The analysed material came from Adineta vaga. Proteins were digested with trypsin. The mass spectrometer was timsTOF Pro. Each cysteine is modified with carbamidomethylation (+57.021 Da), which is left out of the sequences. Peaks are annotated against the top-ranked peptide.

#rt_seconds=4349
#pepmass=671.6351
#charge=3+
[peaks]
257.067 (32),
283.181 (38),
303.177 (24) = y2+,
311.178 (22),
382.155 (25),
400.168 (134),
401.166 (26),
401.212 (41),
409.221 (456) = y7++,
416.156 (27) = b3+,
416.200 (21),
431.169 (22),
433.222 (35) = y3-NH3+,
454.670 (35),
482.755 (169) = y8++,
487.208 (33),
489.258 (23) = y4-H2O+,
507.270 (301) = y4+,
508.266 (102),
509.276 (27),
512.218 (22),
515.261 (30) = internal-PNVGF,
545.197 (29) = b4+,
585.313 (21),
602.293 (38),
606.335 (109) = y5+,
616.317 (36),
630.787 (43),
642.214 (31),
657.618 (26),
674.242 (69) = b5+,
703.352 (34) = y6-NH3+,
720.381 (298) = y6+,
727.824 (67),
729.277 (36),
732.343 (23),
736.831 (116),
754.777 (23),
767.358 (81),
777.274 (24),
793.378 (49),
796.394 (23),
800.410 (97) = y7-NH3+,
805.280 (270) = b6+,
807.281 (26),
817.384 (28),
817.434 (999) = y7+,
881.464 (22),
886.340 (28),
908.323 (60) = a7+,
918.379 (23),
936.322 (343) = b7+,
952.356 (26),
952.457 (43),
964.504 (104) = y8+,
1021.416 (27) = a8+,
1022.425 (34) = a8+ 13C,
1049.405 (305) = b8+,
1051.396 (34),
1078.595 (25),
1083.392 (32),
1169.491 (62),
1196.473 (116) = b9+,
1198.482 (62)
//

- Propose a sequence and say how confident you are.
  YDHEEMMLFPNVGFQR
Estimated probability: 99%

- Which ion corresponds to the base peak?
  That's y7+ at m/z 817.434, in other words the last 7 residues (PNVGFQR), charge 1+.

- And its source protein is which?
  Phosphatidate phosphatase APP1 catalytic domain-containing protein (EDS130_LOCUS32794, A0A815GMS5, Adineta ricciae), residues 47 to 62 (not unique: other genes encoding it, 3).

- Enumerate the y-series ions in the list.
  y2, y4, y5, y6, y7 and y8.